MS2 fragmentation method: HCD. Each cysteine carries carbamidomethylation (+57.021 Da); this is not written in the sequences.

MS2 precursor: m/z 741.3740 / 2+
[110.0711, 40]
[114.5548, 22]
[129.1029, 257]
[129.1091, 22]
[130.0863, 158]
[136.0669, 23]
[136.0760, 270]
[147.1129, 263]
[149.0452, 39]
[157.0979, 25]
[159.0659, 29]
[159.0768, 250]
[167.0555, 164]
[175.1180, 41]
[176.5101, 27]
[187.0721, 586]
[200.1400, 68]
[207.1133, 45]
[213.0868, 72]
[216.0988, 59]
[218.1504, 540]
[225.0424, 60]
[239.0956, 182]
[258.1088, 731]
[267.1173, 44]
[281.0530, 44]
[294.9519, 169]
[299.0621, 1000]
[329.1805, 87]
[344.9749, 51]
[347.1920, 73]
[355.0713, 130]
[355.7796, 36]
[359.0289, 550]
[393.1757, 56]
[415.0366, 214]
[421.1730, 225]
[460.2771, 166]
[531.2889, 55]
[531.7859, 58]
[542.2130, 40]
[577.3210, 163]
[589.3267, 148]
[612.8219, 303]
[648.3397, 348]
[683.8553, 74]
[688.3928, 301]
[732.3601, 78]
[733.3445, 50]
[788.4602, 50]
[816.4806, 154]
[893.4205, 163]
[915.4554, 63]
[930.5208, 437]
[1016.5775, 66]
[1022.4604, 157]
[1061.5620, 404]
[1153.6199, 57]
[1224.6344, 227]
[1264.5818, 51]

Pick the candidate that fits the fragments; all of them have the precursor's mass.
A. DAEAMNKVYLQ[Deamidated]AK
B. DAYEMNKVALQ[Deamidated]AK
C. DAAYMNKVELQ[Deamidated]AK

C (DAAYMNKVELQ[Deamidated]AK).

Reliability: 99%
What each peak is: y1 (147.1129), y2 (218.1504), y3 (347.1920), y4 (460.2771), y5 (589.3267), y6 (688.3928), y7 (816.4806), y8 (930.5208), y9 (1061.5620), y9++ (531.2889), y10 (1224.6344), y10++ (612.8219), y11++ (648.3397), y12++ (683.8553), b2 (187.0721), b3 (258.1088), b4 (421.1730), b8 (893.4205), b9 (1022.4604), b11 (1264.5818), y1-H2O (129.1029), y1-NH3 (130.0863), y2-H2O (200.1400), y3-H2O (329.1805), a2 (159.0768), a4 (393.1757), p-H2O++ (732.3601), immonium Y (136.0760), y9++ M+1 (531.7859)